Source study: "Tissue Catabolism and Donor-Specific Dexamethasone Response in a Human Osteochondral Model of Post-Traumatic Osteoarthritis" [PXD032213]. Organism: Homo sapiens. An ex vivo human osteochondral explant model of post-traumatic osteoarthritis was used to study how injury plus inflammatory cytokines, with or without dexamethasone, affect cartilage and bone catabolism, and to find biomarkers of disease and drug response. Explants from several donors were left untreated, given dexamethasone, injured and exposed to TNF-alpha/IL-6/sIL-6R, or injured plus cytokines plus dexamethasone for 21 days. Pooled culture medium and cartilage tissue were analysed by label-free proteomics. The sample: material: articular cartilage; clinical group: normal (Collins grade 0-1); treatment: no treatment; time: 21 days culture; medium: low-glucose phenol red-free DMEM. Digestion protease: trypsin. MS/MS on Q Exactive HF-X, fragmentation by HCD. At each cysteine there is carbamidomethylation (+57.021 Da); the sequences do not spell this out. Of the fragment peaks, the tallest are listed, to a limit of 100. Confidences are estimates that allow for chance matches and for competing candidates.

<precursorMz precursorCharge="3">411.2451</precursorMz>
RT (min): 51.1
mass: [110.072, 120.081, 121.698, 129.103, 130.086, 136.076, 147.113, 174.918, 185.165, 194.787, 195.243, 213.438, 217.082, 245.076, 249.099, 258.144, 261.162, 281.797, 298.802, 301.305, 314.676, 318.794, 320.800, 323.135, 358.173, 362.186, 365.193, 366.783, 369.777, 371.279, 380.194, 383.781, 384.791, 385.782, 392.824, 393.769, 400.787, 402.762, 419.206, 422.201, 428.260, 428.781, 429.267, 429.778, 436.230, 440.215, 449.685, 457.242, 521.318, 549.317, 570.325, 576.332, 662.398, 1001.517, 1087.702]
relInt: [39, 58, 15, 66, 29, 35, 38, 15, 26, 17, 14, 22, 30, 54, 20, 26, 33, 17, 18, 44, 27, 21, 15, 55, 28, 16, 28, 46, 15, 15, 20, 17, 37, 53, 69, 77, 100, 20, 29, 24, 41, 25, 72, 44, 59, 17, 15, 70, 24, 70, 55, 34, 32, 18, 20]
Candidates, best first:
  NLHALILVN[Ammonia-loss]NK (55%)
  NLHALILVNN[Ammonia-loss]K (20%)
Fragment annotation (best match): 147.11 is y1; 358.17 is y3; 457.24 is y4; 570.33 is y5; 365.19 is b3; 436.23 is b4; 549.32 is b5; 662.40 is b6; 129.10 is y1-H2O; 130.09 is y1-NH3; 440.22 is y4-NH3; 419.21 is b4-NH3; 429.27 is b8-NH3^2; 521.32 is a5; 110.07 is immonium H